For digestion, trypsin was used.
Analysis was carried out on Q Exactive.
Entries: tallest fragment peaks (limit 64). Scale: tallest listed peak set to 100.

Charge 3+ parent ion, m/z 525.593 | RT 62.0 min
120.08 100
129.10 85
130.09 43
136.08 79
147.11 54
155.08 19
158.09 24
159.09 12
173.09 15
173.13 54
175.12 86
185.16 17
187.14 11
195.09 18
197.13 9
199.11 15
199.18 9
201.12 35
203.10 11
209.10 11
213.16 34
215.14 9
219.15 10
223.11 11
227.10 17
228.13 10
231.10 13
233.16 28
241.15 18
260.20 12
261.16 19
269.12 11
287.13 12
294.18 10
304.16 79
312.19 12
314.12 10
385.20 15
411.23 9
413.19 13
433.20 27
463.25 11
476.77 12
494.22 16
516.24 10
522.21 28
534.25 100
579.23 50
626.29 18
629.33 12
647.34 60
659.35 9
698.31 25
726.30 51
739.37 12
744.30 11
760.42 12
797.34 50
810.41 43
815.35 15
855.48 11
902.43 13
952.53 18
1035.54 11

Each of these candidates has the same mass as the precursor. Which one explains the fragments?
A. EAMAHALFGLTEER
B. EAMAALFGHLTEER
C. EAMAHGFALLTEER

Result: C, EAMAHGFALLTEER. Matched b and y ion counts: 6 for A, 5 for B and 8 for C.

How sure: 99%
Annotation:
imm. F 120.08
y4 534.25
y1 175.12
y2 304.16
y5 647.34
b7-18 726.30
b8-18 797.34
b6-18 579.23
b5-18 522.21
y3 433.20
y1-17 158.09
internal HG 195.09
b8 815.35
a2 173.09
internal TE 231.10
internal AHGF 413.19
y6 760.42
y5-18 629.33
y2-17 287.13
internal AH 209.10
internal TE-28 203.10
y9 1035.54
internal LT-28 187.14
b3-18 314.12
y4-18 516.24
internal LT-18 197.13
internal LT 215.14